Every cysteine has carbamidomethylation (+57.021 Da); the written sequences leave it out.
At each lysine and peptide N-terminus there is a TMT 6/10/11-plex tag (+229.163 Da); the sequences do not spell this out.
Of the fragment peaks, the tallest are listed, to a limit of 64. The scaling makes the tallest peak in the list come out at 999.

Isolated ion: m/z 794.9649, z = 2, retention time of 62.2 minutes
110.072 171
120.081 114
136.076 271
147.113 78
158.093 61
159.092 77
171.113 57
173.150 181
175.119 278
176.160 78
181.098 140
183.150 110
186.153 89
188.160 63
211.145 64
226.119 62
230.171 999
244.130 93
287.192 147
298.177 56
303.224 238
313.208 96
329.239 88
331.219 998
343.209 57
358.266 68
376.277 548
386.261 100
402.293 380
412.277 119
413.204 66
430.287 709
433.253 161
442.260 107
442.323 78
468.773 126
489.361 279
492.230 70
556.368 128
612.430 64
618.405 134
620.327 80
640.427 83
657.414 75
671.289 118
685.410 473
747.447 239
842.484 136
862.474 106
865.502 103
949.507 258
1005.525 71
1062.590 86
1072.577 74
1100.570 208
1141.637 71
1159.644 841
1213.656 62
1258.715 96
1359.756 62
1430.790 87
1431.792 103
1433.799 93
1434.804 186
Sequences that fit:
  TVPLSDEEIK: very high, 99%
Calculated monoisotopic mass: 1587.9125 Da; Precursor error: +1.7 ppm; Explained intensity: 63%; Bond coverage: 9 of 9
Identified fragments: cleaved tag at 230.17; b1 at 331.22; y8 at 1159.64; b2 at 430.29; y1 at 376.28; a2 at 402.29; y2 at 489.36; y6 at 949.51; y4 at 747.45; a1 at 303.22; b8 at 1100.57; b6 at 842.48; y3 at 618.41; b2-H2O at 412.28; internal PLSDEE at 671.29; internal PL-CO at 183.15; y5 at 862.47; y9 at 1258.72; y7 at 1062.59; b4 at 640.43; a8 at 1072.58; y8-H2O at 1141.64; y1-H2O at 358.27; internal PLSD at 413.20; internal PL at 211.15; a4 at 612.43; b9 at 1213.66; internal PLS at 298.18

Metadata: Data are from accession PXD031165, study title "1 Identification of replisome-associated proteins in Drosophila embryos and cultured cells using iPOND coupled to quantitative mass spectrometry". Taxonomy: Drosophila melanogaster. The protein sample was treated with trypsin for digestion. The data were collected using HCD fragmentation.